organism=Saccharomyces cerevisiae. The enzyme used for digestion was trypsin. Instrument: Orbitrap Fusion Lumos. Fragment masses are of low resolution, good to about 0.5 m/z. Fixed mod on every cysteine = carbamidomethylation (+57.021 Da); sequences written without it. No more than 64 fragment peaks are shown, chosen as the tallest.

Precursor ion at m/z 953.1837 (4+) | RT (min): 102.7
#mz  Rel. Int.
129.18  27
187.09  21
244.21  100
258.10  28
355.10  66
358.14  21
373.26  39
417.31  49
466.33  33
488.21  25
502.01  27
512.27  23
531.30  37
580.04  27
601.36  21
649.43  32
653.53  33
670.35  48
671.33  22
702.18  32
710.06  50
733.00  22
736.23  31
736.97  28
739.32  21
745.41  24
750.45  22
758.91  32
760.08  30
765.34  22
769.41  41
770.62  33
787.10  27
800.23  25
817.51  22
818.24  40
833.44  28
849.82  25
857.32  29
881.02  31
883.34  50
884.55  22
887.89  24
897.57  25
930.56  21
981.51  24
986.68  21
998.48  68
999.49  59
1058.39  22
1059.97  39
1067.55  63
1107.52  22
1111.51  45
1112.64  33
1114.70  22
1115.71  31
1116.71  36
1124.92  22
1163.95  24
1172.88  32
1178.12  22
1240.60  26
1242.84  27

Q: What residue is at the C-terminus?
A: Lysine, symbol K.

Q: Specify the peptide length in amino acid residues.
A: Residue count: 31.

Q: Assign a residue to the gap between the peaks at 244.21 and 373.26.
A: Spacing 129.05 -> glutamate (E), residue mass 129.04.

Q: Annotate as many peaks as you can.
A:
y2 244.21
y3 373.26
y3++ 187.09
y4 488.21
y5 601.36
y8 981.51
b4 512.27
b5 649.43
b7++ 466.33
b11++ 702.18
b12++ 758.91
b19++ 1172.88
y6-H3PO4 670.35
y7-H3PO4 769.41
y8-H3PO4 883.34
y9-H3PO4 998.48
y10-H3PO4 1111.51
y11-H3PO4 1240.60
b7-H3PO4 833.44
b7-H3PO4++ 417.31
b9-H3PO4++ 531.30
b12-H3PO4++ 710.06
b15-H3PO4++ 881.02
a1 or y1-H2O 129.18
y6-H3PO4 isotope 671.33
y10-H3PO4 isotope 1112.64

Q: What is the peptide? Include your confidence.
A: RIIEHS(+79.97)DVENENVKDNEELQEIDNVS(+79.97)LDEPK [99%]

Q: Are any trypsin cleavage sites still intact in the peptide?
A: 2: after R1 and K14.

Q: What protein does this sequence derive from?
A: Ubiquitin carboxyl-terminal hydrolase 1 (UBP1, P25037), residues 613 to 643.

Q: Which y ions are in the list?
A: y2, y3, y4, y5 and y8.